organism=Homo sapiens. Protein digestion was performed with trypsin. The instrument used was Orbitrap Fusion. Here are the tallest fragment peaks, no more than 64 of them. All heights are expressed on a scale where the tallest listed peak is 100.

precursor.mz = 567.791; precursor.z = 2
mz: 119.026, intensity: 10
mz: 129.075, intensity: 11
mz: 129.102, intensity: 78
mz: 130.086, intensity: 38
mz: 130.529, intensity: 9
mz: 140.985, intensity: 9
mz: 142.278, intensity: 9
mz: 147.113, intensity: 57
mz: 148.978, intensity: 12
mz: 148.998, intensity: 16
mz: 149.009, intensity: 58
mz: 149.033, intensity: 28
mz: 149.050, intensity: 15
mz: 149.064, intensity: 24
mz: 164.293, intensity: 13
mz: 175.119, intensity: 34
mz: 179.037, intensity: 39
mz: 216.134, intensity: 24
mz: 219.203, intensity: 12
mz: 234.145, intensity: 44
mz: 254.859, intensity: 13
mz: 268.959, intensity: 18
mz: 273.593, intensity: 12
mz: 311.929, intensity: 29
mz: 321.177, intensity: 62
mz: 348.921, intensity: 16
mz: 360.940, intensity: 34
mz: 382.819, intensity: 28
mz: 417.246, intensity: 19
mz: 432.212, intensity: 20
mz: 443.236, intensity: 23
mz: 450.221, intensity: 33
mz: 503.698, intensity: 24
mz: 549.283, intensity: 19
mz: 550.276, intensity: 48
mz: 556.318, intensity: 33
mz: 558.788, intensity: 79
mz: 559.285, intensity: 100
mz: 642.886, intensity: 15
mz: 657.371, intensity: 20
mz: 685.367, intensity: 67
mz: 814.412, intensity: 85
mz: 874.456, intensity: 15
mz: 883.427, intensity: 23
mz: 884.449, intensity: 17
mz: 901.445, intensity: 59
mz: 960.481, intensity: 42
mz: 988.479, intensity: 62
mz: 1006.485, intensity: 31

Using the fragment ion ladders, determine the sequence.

The precursor ion at m/z 567.791 carries charge 2+, so its neutral mass is 1133.567 Da.

y ions in order from the C-terminus, measured from water plus a proton (19.018):
y1 147.113: +128.095 = K
y2 234.145: +87.032 = S
y3 321.177: +87.032 = S
y4 450.221: +129.044 = E
Last y ion to MH+: 684.35 = residues left unassigned

b series | from N-terminus | start H+ (1.007):
b 443.236: +442.229 = residues left unassigned
b 556.318: +113.082 = L/I
b 685.367: +129.049 = E
b 814.412: +129.045 = E
b 901.445: +87.033 = S
b 988.479: +87.034 = S
From: last b ion; to: whole peptide (MH+ - H2O); difference: 128.09 = K

Reading, N- to C-terminus: {442.229}LEESSK (unresolved stretches are given as masses). Mass does not tell L from I, so L stands for either.

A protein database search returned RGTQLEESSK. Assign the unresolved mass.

Gap 442.229 -> RGTQ (442.229)
Total: 1133.568 Da calculated, 1133.567 Da from the precursor.

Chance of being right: 99%
Matched peaks: y(1)-H2O at 129.102; y(1)-NH3 at 130.086; y(1) at 147.113; y(2)-H2O at 216.134; y(2) at 234.145; y(3) at 321.177; y(4)-H2O at 432.212; b(4) at 443.236; y(4) at 450.221; b(5) at 556.318; precursor-H2O^2 at 558.788; precursor-NH3^2 at 559.285; a(6) at 657.371; b(6) at 685.367; b(7) at 814.412; b(8)-H2O at 883.427; b(8) at 901.445; y(9)-H2O at 960.481; b(9) at 988.479